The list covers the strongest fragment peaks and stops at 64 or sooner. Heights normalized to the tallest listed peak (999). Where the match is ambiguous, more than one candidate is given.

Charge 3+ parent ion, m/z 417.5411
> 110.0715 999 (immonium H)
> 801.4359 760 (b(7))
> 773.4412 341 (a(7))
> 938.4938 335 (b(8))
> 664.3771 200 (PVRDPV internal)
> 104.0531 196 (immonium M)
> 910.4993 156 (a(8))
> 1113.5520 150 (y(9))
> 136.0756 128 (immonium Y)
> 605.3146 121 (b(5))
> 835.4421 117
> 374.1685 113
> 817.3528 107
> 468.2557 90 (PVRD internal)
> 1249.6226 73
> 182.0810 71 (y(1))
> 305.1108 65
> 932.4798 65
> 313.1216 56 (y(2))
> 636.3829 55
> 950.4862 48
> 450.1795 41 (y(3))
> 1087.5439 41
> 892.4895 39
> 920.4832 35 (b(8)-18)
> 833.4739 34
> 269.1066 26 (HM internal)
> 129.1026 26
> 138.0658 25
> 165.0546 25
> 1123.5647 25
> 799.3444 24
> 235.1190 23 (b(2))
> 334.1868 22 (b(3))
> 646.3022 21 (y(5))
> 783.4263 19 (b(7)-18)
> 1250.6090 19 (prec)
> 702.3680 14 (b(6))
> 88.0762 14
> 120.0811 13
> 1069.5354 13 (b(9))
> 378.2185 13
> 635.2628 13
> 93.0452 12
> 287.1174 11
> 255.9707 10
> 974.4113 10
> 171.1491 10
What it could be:
* HPVRDPVHMY (99%)
Formula: C56H83N17O14S | Source protein: Chondroitin sulfate synthase 2 (CHPF, Q8IZ52) | Residues: 325-334 | Protein's organism: Homo sapiens

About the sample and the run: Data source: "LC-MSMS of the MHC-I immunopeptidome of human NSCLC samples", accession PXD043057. The sample was prepared from Homo sapiens. The sample: material: lung tumor tissue; clinical group: non-small cell lung carcinoma; extract: MHC class I immunoprecipitation (W6/32), eluted peptides. No protease digestion was performed before the peptides were measured. The spectra were recorded on orbitrap.